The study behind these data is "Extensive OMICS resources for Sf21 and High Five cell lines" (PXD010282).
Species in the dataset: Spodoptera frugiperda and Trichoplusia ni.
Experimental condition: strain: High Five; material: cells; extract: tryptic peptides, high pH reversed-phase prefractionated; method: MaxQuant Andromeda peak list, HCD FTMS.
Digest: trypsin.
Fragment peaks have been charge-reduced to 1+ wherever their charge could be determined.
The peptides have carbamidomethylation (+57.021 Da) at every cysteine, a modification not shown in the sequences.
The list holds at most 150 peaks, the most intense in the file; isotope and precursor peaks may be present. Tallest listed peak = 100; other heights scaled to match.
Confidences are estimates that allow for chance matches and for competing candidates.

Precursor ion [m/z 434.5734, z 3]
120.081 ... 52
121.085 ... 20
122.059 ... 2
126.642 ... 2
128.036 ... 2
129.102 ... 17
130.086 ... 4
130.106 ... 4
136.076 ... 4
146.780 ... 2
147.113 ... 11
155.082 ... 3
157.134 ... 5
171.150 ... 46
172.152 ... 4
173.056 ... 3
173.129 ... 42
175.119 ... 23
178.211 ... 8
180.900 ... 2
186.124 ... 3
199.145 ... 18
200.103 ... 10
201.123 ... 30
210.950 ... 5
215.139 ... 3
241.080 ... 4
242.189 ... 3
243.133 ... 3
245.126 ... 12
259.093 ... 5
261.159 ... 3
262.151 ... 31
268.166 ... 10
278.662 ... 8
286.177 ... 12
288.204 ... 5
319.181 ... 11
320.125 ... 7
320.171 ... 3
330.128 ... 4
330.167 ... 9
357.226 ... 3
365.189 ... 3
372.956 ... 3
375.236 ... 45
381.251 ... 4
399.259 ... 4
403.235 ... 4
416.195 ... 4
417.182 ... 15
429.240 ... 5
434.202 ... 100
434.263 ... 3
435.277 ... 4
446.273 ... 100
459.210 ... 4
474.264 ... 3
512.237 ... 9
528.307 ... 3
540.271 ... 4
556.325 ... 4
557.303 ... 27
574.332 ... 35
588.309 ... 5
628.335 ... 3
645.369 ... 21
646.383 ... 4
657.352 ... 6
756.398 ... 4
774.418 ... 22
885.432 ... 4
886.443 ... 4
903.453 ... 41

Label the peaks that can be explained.
y4 446.273
a2 171.150
y3 375.236
internal SL-CO 173.129
y8 903.453
y5 574.332
y2 262.151
internal SL 201.123
y5-NH3 557.303
y1 175.119
y7 774.418
y6 645.369
b2 199.145
b3 286.177
y2-NH3 245.126
b3-H2O 268.166
internal AQ 200.103
internal SLE 330.167
y5-H2O^2 278.662
b6 657.352
internal EE 259.093
internal SLEE 459.210
y5-H2O 556.325
y7-H2O 756.398
internal EE-H2O 241.080
a2 isotope 172.152
internal EEA 330.128
b4-H2O 381.251
b4 399.259
b5 528.307
y3-H2O 357.226
internal LE 243.133
internal LE-CO 215.139

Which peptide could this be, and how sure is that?
VVSLEEAQALSR
Match probability: 0.99

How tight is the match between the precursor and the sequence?
The calculated value is m/z 434.5735, and the resulting error is -0.2 ppm.

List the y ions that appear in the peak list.
y1, y2, y3, y4, y5, y6, y7 and y8.